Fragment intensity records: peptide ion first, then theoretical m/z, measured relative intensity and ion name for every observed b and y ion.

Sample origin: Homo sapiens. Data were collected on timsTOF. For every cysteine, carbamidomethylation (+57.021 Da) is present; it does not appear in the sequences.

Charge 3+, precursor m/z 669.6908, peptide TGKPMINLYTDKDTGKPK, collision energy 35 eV
244.17,100 (y(2))
515.26,50 (b(5))
530.33,34 (y(5))
576.80,87 (y(10)^2+)
645.36,42 (y(6))
690.36,50 (y(12)^2+)
742.39,34 (b(7))
773.45,59 (y(7))
812.42,62 (y(14)^2+)
855.48,66 (b(8))
860.95,72 (y(15)^2+)
882.45,95 (b(16)^2+)
888.48,21 (y(8))
989.53,41 (y(9))
1018.54,20 (b(9))
1152.59,8 (y(10))
1477.74,7 (b(13))

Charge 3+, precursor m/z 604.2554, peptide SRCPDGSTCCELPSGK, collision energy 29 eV
244.14,64 (b(2))
291.17,45 (y(3))
315.68,72 (y(6)^2+)
388.22,100 (y(4))
404.17,28 (b(3))
475.71,23 (y(8)^2+)
501.30,45 (y(5))
526.23,26 (y(9)^2+)
591.21,65 (b(10)^2+)
616.25,43 (b(5))
630.35,26 (y(6))
655.73,53 (b(11)^2+)
673.27,51 (b(6))
712.27,59 (b(12)^2+)
760.30,44 (b(7))
790.38,34 (y(7))
861.35,59 (b(8))
862.36,58 (y(15)^2+)
950.41,43 (y(8))
1021.38,18 (b(9))
1051.45,16 (y(9))
1195.51,30 (y(11))
1310.46,32 (b(11))

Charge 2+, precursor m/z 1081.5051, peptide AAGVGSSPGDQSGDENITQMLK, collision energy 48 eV
391.24,100 (y(3))
530.26,76 (b(7))
620.34,72 (y(5))
627.31,80 (b(8))
684.33,49 (b(9))
927.42,69 (b(11))
1148.56,98 (y(10))
1235.59,90 (y(11))
1429.58,31 (b(16))

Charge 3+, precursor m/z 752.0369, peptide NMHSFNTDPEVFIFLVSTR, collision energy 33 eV
276.17,52 (y(2))
416.67,40 (b(7)^2+)
462.27,48 (y(4))
470.18,27 (b(4))
474.19,65 (b(8)^2+)
522.71,34 (b(9)^2+)
575.35,68 (y(5))
587.24,76 (b(10)^2+)
636.77,41 (b(11)^2+)
654.37,72 (y(11)^2+)
710.30,86 (b(12)^2+)
722.42,97 (y(6))
766.85,49 (b(13)^2+)
832.34,40 (b(7))
835.50,67 (y(7))
936.48,44 (y(16)^2+)
947.37,100 (b(8))
982.57,41 (y(8))
1081.64,18 (y(9))
1173.46,60 (b(10))

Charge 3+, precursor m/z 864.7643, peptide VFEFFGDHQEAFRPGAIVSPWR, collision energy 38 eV
376.19,100 (b(3))
523.26,18 (b(4))
545.28,26 (y(4))
569.83,49 (y(10)^2+)
678.88,14 (y(12)^2+)
743.40,48 (y(13)^2+)
875.96,31 (y(15)^2+)
933.47,39 (y(16)^2+)
961.98,31 (y(17)^2+)
979.43,31 (b(8))
982.55,25 (y(9))
1035.52,34 (y(18)^2+)
1107.49,46 (b(9))
1109.05,13 (y(19)^2+)
1173.57,49 (y(20)^2+)

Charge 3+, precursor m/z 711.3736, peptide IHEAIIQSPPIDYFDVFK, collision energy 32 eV
380.19,27 (b(3))
393.25,4 (y(3))
403.23,46 (b(7)^2+)
446.75,41 (b(8)^2+)
451.23,26 (b(4))
467.22,28 (y(7)^2+)
495.27,24 (b(9)^2+)
508.28,32 (y(4))
564.31,32 (b(5))
572.29,43 (y(9)^2+)
620.82,100 (y(10)^2+)
655.34,18 (y(5))
664.33,51 (y(11)^2+)
677.40,65 (b(6))
805.46,10 (b(7))
818.41,22 (y(6))
892.49,27 (b(8))
919.97,32 (b(16)^2+)
1046.52,5 (y(8))
1143.57,78 (y(9))
1240.62,21 (y(10))

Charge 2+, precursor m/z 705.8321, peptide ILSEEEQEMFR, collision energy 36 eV
227.18,87 (b(2))
453.23,86 (y(3))
572.29,46 (b(5))
582.27,45 (y(4))
710.33,60 (y(5))
839.37,18 (y(6))
958.44,22 (b(8))
968.41,41 (y(7))
1097.46,40 (y(8))
1184.49,100 (y(9))
1297.57,71 (y(10))

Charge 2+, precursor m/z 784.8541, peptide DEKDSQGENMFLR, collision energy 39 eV
288.20,18 (y(2))
435.27,66 (y(3))
488.20,58 (b(4))
575.23,85 (b(5))
680.35,78 (y(5))
703.29,66 (b(6))
809.40,45 (y(6))
866.42,56 (y(7))
889.35,100 (b(8))
994.48,27 (y(8))
1081.51,88 (y(9))
1196.54,72 (y(10))

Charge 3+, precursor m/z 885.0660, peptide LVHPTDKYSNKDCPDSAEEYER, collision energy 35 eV
350.22,81 (b(3))
642.34,79 (b(11)^2+)
663.35,90 (b(6))
699.85,74 (b(12)^2+)
779.87,78 (b(13)^2+)
883.38,31 (y(7))
995.93,60 (y(16)^2+)
1029.47,50 (b(18)^2+)
1152.49,100 (y(19)^2+)
1255.49,11 (y(10))

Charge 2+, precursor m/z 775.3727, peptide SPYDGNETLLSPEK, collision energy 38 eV
373.21,100 (y(3))
460.24,58 (y(4))
573.32,58 (y(5))
787.46,69 (y(7))
864.34,69 (b(8))
916.50,41 (y(8))

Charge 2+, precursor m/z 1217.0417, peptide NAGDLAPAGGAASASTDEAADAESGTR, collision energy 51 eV
333.19,87 (y(3))
420.22,51 (y(4))
542.26,100 (b(6))
620.30,46 (y(6))
639.31,66 (b(7))
710.35,40 (b(8))
735.33,46 (y(7))
806.36,67 (y(8))
895.43,55 (b(11))
966.46,71 (b(12))
1006.44,25 (y(10))
1053.50,36 (b(13))
1121.47,14 (y(11))
1124.53,38 (b(14))
1309.55,52 (y(13))
1312.61,35 (b(16))
1380.59,43 (y(14))